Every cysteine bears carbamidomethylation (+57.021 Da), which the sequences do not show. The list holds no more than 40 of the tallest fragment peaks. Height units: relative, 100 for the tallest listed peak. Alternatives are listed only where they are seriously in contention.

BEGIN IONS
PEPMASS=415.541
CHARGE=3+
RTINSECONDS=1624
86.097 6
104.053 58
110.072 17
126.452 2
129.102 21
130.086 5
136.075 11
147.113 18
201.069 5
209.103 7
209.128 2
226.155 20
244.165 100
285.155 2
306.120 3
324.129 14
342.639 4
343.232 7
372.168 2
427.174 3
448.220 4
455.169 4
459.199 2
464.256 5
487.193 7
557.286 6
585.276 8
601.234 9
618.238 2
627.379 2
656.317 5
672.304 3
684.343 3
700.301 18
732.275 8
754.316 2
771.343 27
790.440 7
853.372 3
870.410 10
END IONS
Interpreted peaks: 147.113 [y_1]; 244.165 [y_2]; 343.232 [y_3]; 627.379 [y_6]; 790.440 [y_7]; 464.256 [y_8^2]; 557.286 [y_10^2]; 455.169 [b_4]; 618.238 [b_5]; 732.275 [b_6]; 129.102 [y_1-H2O]; 130.086 [y_1-NH3]; 226.155 [y_2-H2O]; 427.174 [a_4]; 209.103 [int. AH]; 285.155 [int. NVA]; 324.129 [int. DAH]; 372.168 [int. AHY]; 448.220 [int. YNVA]; 487.193 [int. DAHY]; 104.053 [M immonium]; 110.072 [H immonium]; 136.075 [Y immonium]
ID: MDAHYNVAVPK (confident)
Molecular formula: C55H85N15O16S | Calculated mass: 1243.6019 Da | Bond coverage: 8 of 10 | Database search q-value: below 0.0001 | Protein's organism: Sordaria macrospora | Observed mass: 1243.601 Da | Order taken from the database: D2-A3, V7-A8

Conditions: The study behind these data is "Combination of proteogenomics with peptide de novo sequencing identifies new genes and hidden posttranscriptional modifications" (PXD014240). Biological source: Sordaria macrospora. Experimental condition: strain: R19027 (wild type); genotype: wild type; genome: PRJNA391581; material: mycelium; time: 7 days; medium: BMM liquid medium; method: trypsin digestion, pH 8. Digest: trypsin.